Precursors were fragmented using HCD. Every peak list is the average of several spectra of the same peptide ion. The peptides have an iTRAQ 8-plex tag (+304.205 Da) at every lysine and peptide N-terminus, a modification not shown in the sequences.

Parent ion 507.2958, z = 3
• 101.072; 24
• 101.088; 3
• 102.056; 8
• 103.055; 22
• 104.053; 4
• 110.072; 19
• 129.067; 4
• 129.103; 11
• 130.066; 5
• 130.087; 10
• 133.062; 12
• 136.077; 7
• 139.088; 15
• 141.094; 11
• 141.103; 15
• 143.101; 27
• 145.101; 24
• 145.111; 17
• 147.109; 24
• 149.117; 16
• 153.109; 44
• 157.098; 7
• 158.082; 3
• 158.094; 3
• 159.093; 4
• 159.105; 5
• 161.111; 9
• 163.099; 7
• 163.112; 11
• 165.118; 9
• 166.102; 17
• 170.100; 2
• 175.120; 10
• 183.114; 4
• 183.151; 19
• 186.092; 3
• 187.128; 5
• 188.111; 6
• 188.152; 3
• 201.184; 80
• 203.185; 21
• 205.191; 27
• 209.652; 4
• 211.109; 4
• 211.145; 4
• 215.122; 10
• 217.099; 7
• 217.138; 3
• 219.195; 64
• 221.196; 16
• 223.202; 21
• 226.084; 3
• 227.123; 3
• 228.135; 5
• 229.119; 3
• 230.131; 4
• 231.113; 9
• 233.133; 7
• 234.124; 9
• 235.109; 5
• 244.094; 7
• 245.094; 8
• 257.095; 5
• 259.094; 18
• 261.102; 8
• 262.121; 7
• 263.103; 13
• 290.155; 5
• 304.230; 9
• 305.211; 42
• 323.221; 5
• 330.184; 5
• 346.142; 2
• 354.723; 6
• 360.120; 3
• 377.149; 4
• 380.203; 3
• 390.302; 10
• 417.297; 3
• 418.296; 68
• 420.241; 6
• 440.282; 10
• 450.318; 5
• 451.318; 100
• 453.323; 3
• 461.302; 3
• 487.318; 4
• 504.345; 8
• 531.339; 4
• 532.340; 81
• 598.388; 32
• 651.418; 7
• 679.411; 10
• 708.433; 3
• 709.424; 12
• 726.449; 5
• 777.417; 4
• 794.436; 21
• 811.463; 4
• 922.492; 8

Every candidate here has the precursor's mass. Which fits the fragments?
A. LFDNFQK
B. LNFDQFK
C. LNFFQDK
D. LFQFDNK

The answer is LNFDQFK, option B. The matched b and y ions number 4 for A, 8 for B, 4 for C and 2 for D.

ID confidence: secure
Ions assigned:
  451.318 y1
  598.388 y2
  726.449 y3
  330.184 y5+++
  418.296 b1
  532.340 b2
  679.411 b3
  794.436 b4
  922.492 b5
  708.433 y3-H2O
  709.424 y3-NH3
  777.417 b4-NH3
  390.302 a1
  504.345 a2
  651.418 a3
  377.149 int(NFD)
  101.072 imm. Q
  305.211 whole tag